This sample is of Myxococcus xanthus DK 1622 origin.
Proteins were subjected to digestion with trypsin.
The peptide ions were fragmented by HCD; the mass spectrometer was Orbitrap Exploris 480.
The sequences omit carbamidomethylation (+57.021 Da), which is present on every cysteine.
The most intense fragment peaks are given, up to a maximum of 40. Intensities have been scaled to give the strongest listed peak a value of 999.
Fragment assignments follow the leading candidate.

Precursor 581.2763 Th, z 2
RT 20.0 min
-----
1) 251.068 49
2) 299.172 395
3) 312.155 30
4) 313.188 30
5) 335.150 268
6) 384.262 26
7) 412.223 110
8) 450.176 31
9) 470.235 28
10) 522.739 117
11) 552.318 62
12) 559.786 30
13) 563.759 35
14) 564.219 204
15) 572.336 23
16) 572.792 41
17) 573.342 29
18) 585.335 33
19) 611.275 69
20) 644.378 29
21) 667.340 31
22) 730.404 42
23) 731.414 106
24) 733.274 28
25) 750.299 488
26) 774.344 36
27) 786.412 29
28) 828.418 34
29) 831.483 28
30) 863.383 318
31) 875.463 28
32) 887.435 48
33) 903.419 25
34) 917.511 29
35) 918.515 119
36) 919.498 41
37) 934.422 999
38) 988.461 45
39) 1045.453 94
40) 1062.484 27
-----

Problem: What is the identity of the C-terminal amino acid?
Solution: The residue is arginine (R).

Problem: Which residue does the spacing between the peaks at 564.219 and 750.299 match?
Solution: Peak-to-peak difference 186.080; matches tryptophan (W), residue mass 186.079.

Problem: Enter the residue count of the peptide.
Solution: 9 residues in total.

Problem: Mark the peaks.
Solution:
335.15  y2 +CR
450.18  y3 +D
564.22  y4 +N
750.30  y5 +W
863.38  y6 +L
934.42  y7 +A
1062.48  y8 +Q
299.17  b3 +VQA
733.27  y5-NH3
1045.45  y8-NH3
522.74  y8-H2O++
313.19  int QAL

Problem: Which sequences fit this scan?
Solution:
1. VQALWNDCR, confident

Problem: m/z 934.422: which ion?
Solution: The peak at m/z 934.422 is y7: the last 7 residues (ALWNDCR), charge 1+.

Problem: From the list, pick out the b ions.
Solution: b3.